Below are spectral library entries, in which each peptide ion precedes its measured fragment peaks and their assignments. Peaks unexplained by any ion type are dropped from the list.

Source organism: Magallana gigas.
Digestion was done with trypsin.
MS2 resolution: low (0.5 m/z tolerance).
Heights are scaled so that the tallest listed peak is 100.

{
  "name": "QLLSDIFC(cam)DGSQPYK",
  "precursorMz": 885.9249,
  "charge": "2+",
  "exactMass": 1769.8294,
  "msms": [[407.33, 16, "y3"], [539.31, 5, "b5-18"], [540.26, 9, "b5-17"], [653.40, 11, "b6-17"], [654.51, 5, "b6-17 13C"], [670.49, 5, "b6"], [679.45, 11, "y6"], [680.51, 4, "y6 13C"], [765.34, 4, "y13^2"], [794.38, 10, "y7"], [800.51, 7, "b7-17"], [801.56, 4, "b7-17 13C"], [817.56, 5, "b7"], [877.17, 100, "precursor-18^2"], [954.32, 23, "y8"], [955.38, 10, "y8 13C"], [977.49, 4, "b8"], [1074.49, 4, "b9-18"], [1101.42, 34, "y9"], [1102.43, 21, "y9 13C"], [1214.55, 8, "y10"], [1215.55, 5, "y10 13C"], [1329.53, 9, "y11"], [1347.61, 5, "b12-17"], [1364.64, 8, "b12"], [1365.58, 5, "b12 13C"], [1416.63, 10, "y12"], [1417.64, 8, "y12 13C"], [1529.67, 7, "y13"], [1530.73, 6, "y13 13C"]]
}
Conf.: confident

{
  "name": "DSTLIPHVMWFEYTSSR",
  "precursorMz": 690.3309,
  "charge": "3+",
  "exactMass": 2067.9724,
  "msms": [[450.33, 14, "y4"], [530.18, 15, "b5"], [613.34, 33, "y5"], [617.13, 56, "y15-18^3"], [664.52, 30, "b11^2"], [729.00, 20, "b12^2"], [742.41, 24, "y6"], [770.59, 100, "y12^2"], [826.80, 40, "y13^2"], [883.42, 35, "y14^2"], [904.68, 38, "b15^2"], [934.21, 44, "y15^2"]]
}
Conf.: confident